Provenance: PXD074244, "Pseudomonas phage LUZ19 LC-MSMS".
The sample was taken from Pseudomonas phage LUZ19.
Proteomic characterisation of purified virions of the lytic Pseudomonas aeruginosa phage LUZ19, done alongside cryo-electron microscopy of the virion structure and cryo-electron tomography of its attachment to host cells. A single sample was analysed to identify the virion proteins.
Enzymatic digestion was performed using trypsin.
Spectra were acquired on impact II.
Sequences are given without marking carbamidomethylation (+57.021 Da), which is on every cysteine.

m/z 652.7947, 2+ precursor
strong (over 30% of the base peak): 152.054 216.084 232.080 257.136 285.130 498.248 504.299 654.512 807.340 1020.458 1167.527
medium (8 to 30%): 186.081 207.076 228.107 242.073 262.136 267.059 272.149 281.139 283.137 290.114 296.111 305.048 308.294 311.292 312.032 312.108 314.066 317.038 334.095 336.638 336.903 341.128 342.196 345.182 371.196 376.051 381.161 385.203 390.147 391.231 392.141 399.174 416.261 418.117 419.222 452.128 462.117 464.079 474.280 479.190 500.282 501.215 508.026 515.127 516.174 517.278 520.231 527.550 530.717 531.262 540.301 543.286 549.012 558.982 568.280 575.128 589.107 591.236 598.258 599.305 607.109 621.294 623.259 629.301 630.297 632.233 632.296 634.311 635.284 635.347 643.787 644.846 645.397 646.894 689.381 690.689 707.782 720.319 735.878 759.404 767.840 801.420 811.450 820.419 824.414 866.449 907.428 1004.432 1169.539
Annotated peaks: 257.136 [a2] | 285.130 [b2] | 381.161 [b3-H2O] | 399.174 [b3] | 498.248 [b4] | 501.215 [b9²⁺] | 520.231 [y4] | 643.787 [precursor-H2O²⁺] | 720.319 [y6] | 807.340 [y7] | 1020.458 [y9] | 1167.527 [y10]
Assignment: HFNVSAEESER
P(correct): 99%
Also possible: none in contention
Elemental formula: C54H81N17O21
Calculated mass: 1303.5793 Da
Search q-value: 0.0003
Residues the ladder does not order: A6-E7, E8-S9, E10-R11